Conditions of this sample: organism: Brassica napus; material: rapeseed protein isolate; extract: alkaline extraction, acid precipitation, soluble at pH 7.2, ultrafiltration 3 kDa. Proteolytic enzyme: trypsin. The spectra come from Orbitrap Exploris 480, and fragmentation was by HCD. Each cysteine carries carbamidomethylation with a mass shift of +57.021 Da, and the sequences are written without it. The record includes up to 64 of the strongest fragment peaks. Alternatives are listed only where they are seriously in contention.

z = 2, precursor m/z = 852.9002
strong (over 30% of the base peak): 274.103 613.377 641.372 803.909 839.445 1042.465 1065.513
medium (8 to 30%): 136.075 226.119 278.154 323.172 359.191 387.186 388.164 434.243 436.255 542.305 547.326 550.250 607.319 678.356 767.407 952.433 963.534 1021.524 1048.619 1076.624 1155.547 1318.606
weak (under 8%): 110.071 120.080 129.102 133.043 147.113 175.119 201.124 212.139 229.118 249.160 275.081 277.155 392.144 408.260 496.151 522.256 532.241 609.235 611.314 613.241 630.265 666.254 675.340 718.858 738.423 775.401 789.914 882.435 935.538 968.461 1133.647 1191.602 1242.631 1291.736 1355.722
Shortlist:
1) TGDLYICDGYLGVMK [moderate, 70%]
2) TGDLYICDGYIGVMK [very low, 30%]
Measured neutral mass: 1703.786 Da
Marked peaks, taking the likeliest candidate: 274.103 -> b3, 1042.465 -> y9, 1155.547 -> y10, 434.243 -> y4, 1318.606 -> y11, 387.186 -> b4, 550.250 -> b5, 136.075 -> Y immonium, 767.407 -> y7, 359.191 -> a4, 547.326 -> y5, 278.154 -> y2, 532.241 -> b5-H2O, 522.256 -> a5, 147.113 -> y1, 133.043 -> C(cam) immonium, 882.435 -> y8, 496.151 -> int. CDGY, 129.102 -> y1-H2O